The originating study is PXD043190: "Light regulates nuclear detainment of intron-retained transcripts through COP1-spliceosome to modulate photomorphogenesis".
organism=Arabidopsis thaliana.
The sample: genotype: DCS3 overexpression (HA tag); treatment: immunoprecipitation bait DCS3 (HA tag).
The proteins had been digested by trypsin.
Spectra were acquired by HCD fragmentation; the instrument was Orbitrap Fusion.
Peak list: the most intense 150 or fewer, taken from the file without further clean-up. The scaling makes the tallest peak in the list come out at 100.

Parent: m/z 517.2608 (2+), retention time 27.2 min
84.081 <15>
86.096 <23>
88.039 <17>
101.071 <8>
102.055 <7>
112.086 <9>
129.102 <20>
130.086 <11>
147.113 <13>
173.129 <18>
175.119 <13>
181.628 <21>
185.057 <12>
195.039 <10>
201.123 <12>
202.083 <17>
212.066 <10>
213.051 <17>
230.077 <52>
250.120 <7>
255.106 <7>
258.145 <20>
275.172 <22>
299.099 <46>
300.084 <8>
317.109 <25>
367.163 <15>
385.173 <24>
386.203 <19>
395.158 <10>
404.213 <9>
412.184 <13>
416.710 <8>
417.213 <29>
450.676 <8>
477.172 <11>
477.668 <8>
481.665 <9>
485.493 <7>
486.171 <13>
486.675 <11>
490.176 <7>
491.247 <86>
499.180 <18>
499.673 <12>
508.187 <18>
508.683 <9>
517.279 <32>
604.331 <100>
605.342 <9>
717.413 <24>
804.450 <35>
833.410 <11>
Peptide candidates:
* DNSLISEQK - 99%
PTMs: none | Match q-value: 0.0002 | Precursor neutral mass: 1032.507 Da
Interpreted peaks: 604.331 y5+, 491.247 y4+, 230.077 b2+, 299.099 b3-H2O+, 804.450 y7+, 317.109 b3+, 717.413 y6+, 86.096 immonium L/I, 275.172 y2+, 129.102 y1-H2O+, 258.145 y2-NH3+, 386.203 y3-H2O+, 173.129 internal SL-CO, 213.051 b2-NH3+, 202.083 a2+, 88.039 a1+, 84.081 immonium K-NH3, 147.113 y1+, 412.184 b4-H2O+, 201.123 internal SL, 130.086 y1-NH3+, 212.066 b2-H2O+, 404.213 y3+, 300.084 b3-NH3+, 101.071 immonium Q, 102.055 immonium E